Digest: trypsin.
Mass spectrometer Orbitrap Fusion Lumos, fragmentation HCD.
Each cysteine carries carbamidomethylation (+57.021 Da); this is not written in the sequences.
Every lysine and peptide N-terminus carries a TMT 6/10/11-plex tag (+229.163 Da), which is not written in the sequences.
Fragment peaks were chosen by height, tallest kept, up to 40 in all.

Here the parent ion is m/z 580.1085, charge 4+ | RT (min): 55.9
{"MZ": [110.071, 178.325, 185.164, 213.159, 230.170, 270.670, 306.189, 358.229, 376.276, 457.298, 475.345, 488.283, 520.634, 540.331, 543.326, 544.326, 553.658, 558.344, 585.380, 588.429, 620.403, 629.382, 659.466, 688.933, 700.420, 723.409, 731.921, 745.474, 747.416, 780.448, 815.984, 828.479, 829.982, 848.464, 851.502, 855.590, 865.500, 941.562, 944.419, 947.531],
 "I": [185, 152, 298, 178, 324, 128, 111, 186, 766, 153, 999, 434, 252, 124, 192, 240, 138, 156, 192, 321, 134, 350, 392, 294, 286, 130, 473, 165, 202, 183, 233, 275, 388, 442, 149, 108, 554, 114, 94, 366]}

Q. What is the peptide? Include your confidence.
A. QVTAAQLHLRDPVAIVK (0.99)

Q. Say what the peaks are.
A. 475.35 (y2), 376.28 (y1), 865.50 (b14^2), 731.92 (b11^2), 488.28 (b11^3), 659.47 (y4), 829.98 (b13^2), 629.38 (b4), 230.17 (intact tag), 588.43 (y3), 185.16 (internal IV-CO), 688.93 (y10^2), 700.42 (b5), 828.48 (b6), 520.63 (b12^3), 358.23 (b1), 110.07 (H immonium), 780.45 (b12^2), 213.16 (internal IV), 745.47 (y11^2), 558.34 (b3), 457.30 (b2), 553.66 (b13^3), 620.40 (y9^2), 723.41 (b11-NH3^2), 540.33 (b3-H2O), 941.56 (b7), 855.59 (y6)